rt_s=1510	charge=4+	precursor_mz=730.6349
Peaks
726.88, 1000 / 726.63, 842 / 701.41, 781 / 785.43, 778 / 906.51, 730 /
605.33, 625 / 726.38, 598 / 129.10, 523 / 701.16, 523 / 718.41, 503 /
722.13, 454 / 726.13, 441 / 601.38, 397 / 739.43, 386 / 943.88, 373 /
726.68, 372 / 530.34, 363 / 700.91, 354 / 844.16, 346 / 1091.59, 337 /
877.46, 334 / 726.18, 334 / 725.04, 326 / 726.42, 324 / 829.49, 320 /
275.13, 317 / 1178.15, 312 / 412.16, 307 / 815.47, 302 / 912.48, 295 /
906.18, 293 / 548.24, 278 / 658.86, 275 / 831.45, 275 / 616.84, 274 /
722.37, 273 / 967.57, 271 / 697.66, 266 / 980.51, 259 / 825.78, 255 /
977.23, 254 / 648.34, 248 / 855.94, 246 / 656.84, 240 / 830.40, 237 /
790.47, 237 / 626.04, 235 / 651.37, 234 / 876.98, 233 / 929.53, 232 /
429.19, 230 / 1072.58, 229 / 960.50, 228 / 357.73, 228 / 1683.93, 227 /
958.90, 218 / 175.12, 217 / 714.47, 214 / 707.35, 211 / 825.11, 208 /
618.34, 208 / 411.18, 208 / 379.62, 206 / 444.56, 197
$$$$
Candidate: QYHHPLAIHLDHHTKFDDIAQKVR - probable
Mods: none; Elemental formula: C132H199N41O35; Theoretical neutral mass: 2918.5052 Da; Mass error: +1.8 ppm; Share of listed intensity explained: 35%; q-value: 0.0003; Source protein: D-tagatose-1,6-bisphosphate aldolase subunit GatY (gatY, P0C8J6); Organism: Escherichia coli
Peak labels: y1 175.12 | y6(2+) 357.73 | b3-H2O 411.18 | b3-NH3 412.16 | b3 429.19 | y4 530.34 | b4-H2O 548.24 | y5 601.38 | y6 714.47 | parent-H2O(4+) 726.13 | parent-NH3(4+) 726.38 | parent-NH3(4+) M+1 726.63 | parent-NH3(4+) M+2 726.88 | y20(3+) 785.43 | y7 829.49 | b7-NH3 830.40 | b8 960.50 | y16(2+) 980.51 | y18(2+) 1072.58 | y9 1091.59

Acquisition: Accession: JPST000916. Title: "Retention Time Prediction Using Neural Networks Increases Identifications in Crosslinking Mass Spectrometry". Sample species: Escherichia coli. Recorded for this sample: material: Fanconi anaemia monoubiquitin ligase complex; extract: SCX fractionation; fraction: SCX 25 to 28. Cleaved with trypsin. Instrument | Q Exactive.